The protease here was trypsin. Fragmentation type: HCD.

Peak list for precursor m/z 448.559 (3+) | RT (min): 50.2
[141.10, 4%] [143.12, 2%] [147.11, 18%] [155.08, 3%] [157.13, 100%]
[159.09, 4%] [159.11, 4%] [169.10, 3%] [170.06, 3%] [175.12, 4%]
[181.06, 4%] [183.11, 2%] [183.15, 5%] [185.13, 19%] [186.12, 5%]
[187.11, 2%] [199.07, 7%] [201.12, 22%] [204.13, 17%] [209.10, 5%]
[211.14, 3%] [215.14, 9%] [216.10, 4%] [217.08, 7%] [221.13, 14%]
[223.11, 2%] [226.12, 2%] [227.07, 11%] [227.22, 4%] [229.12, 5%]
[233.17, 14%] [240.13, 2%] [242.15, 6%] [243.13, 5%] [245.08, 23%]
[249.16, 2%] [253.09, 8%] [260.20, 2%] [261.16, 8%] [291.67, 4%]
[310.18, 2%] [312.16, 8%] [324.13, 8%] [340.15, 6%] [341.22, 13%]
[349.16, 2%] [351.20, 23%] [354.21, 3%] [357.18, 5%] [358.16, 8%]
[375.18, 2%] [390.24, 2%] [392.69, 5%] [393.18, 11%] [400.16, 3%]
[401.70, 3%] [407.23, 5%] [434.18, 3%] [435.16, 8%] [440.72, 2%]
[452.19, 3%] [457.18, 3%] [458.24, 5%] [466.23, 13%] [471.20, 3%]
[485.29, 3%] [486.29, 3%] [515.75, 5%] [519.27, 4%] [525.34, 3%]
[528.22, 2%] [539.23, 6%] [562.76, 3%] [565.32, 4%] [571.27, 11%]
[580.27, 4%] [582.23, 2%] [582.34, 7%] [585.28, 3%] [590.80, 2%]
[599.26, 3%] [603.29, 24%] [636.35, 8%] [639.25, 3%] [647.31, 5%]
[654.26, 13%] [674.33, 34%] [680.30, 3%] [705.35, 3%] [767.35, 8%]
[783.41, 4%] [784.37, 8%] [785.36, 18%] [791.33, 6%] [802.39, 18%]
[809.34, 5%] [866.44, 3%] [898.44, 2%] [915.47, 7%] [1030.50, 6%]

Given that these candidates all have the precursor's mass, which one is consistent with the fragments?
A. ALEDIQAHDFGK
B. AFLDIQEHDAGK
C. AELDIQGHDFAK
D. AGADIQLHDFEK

Answer: A, ALEDIQAHDFGK. b and y ions matched to peaks: 14 for A, 2 for B, 9 for C and 1 for D.

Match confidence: 99%
Ion assignments: y1 at 147.11; a2 at 157.13; b2 at 185.13; y2-H2O at 186.12; y2-NH3 at 187.11; int DI-CO at 201.12; y2 at 204.13; int AH at 209.10; int LE-CO at 215.14; int ED-CO at 217.08; int ED-H2O at 227.07; int DI at 229.12; int IQ at 242.15; int LE at 243.13; int ED at 245.08; int HD at 253.09; int AHD at 324.13; int LED-H2O at 340.15; y3 at 351.20; int DIQ at 357.18; int LED at 358.16; y7-H2O 2+ at 392.69; y7-NH3 2+ at 393.18; int HDF at 400.16; y7 2+ at 401.70; int QAHD at 452.19; int HDFG at 457.18; y8 2+ at 458.24; y4 at 466.23; int AHDF at 471.20; y9 2+ at 515.75; y10-H2O 2+ at 571.27; y10 2+ at 580.27; y5-H2O at 585.28; y5 at 603.29; y6 at 674.33; y7-H2O at 784.37; y7-NH3 at 785.36; y7 at 802.39; y8-NH3 at 898.44; y8 at 915.47; y9 at 1030.50